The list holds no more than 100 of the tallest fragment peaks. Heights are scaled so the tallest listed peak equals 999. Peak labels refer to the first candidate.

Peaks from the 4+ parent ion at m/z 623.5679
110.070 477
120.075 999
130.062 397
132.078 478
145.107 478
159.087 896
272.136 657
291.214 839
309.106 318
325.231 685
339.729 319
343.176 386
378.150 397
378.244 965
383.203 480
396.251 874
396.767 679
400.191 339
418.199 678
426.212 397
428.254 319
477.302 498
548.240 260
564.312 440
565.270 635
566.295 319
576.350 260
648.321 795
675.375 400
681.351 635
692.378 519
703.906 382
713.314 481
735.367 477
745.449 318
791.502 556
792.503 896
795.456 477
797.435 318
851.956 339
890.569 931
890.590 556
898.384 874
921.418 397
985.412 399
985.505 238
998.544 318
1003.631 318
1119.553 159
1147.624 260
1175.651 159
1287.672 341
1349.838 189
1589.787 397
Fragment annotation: 418.199 (y3 +ENR); 565.270 (y4 +F); 898.384 (y6 +WM(+15.99)); 985.412 (y7 +S); 791.502 (b4); 396.251 (b4++); 890.569 (b5 +V); 1003.631 (b6 +I); 797.435 (b13++); 272.136 (y2-NH3); 400.191 (y3-H2O); 548.240 (y4-NH3); 921.418 (y7-CH4SO); 145.107 (tag ion)
Top hit: (+144.10)-K(+144.10)LFNVISNSGGTSWM(+15.99)FENR
Match probability: 85%
Also possible: n/a
PTMs: an iTRAQ 4-plex tag on the N-terminus, an iTRAQ 4-plex tag on K1 and oxidation on M15
Molecular formula: C105[13C]6H171N29[15N]2O32S
Precursor error: -5.8 ppm
Explained intensity: 29%
Backbone bonds with an ion: 7 of 18
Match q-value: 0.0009
Neutral mass: 2490.242 Da
Residues whose order the peaks leave open: K1-N4, S7-T12, W14-M15, E17-R19

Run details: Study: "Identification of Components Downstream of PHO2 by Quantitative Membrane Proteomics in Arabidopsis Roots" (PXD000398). Sample organism: Arabidopsis thaliana. Sample conditions: material: root; fraction: SCX fraction 48. Digestion of the proteins employed trypsin. The instrument was TripleTOF 5600.